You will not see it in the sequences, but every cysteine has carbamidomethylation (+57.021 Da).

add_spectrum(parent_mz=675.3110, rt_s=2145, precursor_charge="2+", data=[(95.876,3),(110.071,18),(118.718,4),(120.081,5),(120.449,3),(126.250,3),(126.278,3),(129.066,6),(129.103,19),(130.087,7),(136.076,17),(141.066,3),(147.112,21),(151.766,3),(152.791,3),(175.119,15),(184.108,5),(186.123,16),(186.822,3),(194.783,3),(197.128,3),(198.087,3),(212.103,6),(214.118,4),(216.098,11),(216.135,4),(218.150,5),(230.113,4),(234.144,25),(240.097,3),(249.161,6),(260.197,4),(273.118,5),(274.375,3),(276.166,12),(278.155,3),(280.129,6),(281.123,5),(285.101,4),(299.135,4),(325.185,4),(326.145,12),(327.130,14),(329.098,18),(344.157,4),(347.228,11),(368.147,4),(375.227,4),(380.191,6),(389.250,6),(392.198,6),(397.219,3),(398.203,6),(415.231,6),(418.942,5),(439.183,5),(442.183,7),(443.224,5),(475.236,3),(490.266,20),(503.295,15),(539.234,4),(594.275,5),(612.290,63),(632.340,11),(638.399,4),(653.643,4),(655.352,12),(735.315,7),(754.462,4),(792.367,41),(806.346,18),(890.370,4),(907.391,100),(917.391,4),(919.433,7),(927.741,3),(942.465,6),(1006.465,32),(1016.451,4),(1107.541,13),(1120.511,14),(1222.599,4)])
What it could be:
  AGTNVDCENLTR 99%
Precursor mass error: +2.5 ppm
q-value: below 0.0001
Source protein: Caspase drICE (Drice, O01382)
Protein positions: 113-124
Species: Drosophila melanogaster
Observed mass: 1348.607 Da
Identified fragments: 129.066 (b_2), 175.119 (y_1), 212.103 (b_3-H2O), 230.113 (b_3), 273.118 (int GTN), 276.166 (y_2), 326.145 (b_4-H2O), 327.130 (b_4-NH3), 344.157 (b_4), 389.250 (y_3), 415.231 (a_5), 443.224 (b_5), 503.295 (y_4), 632.340 (y_5), 792.367 (y_6), 890.370 (y_7-NH3), 907.391 (y_7), 1006.465 (y_8), 1120.511 (y_9)

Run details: Source species: Drosophila melanogaster. The sample: material: flight muscle. Enzymatic digestion was performed using trypsin. Fragment spectra were generated by HCD and measured on Q Exactive HF.